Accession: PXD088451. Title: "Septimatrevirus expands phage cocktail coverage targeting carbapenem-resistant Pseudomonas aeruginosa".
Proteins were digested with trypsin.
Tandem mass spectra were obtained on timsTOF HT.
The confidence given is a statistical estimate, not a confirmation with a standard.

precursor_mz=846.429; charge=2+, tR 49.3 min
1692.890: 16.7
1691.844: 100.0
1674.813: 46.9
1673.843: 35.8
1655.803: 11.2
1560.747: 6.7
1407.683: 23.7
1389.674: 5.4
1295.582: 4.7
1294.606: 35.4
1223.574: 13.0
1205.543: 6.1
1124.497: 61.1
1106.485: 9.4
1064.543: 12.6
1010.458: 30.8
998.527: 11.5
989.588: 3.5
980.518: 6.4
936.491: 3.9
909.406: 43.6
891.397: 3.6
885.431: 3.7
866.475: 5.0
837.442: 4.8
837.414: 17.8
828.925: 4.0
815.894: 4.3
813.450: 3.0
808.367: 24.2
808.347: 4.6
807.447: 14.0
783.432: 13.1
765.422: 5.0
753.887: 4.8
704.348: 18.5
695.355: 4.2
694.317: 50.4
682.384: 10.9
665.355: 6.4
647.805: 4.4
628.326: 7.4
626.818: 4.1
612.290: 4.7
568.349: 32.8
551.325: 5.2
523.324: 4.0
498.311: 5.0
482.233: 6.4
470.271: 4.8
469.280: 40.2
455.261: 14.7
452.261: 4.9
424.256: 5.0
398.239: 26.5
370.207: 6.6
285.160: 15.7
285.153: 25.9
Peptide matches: {"NAVIAVNTTNPDGSYR": "99%"}
Modifications: none | Calculated mass: 1690.8275 Da | Share of listed intensity explained: 73% | Cleavages seen: 10 of 15 | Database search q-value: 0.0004 | Precursor neutral mass: 1690.843 Da | Peptide ends: one end was not made by the enzyme | Order not fixed by the main ion series: N1-A2, P11-D12, G13-R16
Assignments: prec at 1691.844; y_10 at 1124.497; y_6 at 694.317; y_8 at 909.406; b_5 at 469.280; y_12 at 1294.606; b_6 at 568.349; y_9 at 1010.458; b_4 at 398.239; b_3 at 285.153; y_7 at 808.367; y_13 at 1407.683; y_13^2+ at 704.348; prec-H2O^2+ at 837.414; b_8 at 783.432; y_11 at 1223.574; b_10 at 998.527; b_7 at 682.384; y_10-H2O at 1106.485; y_15-NH3 at 1560.747; y_4 at 482.233; b_10-H2O at 980.518; b_7-NH3 at 665.355; y_11-H2O at 1205.543; y_13-H2O at 1389.674; b_6-NH3 at 551.325; b_9-H2O at 866.475; b_8-H2O at 765.422; y_14^2+ at 753.887; y_11^2+ at 612.290; y_12^2+ at 647.805; y_13-H2O^2+ at 695.355; y_8-H2O at 891.397